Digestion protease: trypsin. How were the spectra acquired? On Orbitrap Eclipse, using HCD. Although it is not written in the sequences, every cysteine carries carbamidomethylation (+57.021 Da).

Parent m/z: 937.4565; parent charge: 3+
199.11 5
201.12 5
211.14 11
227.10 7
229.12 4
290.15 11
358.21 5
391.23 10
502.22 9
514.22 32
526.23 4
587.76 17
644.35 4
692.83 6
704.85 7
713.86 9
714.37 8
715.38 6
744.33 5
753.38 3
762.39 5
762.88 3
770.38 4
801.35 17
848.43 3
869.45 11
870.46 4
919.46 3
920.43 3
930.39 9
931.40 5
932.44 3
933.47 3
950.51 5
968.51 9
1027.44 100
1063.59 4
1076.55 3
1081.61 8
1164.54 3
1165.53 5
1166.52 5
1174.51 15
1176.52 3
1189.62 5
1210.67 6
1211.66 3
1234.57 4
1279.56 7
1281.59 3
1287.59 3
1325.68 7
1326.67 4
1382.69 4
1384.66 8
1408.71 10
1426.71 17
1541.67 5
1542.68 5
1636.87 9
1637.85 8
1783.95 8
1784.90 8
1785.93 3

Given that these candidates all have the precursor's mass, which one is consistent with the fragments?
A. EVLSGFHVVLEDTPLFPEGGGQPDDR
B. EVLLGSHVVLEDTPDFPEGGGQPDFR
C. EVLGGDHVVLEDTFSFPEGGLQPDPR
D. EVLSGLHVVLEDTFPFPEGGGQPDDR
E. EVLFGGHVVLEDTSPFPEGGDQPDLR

A: EVLSGFHVVLEDTPLFPEGGGQPDDR. Matched fragment ions of the b and y series: 23 for A, 1 for B, 1 for C, 12 for D and 1 for E.

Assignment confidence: 0.99
Assignments: 290.15 (y2), 502.22 (y4), 744.33 (y7), 801.35 (y8), 930.39 (y9), 1027.44 (y10), 514.22 (y10(2+)), 1174.51 (y11), 587.76 (y11(2+)), 1287.59 (y12), 1384.66 (y13), 692.83 (y13(2+)), 229.12 (b2), 770.38 (b7), 869.45 (b8), 968.51 (b9), 1081.61 (b10), 1325.68 (b12), 1426.71 (b13), 713.86 (b13(2+)), 762.39 (b14(2+)), 1636.87 (b15), 1783.95 (b16), 950.51 (b9-H2O), 1063.59 (b10-H2O), 1408.71 (b13-H2O), 704.85 (b13-H2O(2+)), 753.38 (b14-H2O(2+)), 201.12 (a2), 199.11 (int(TP)), 211.14 (int(PL)), 227.10 (int(PE)), 358.21 (int(PLF)), 526.23 (int(PEGGGQ))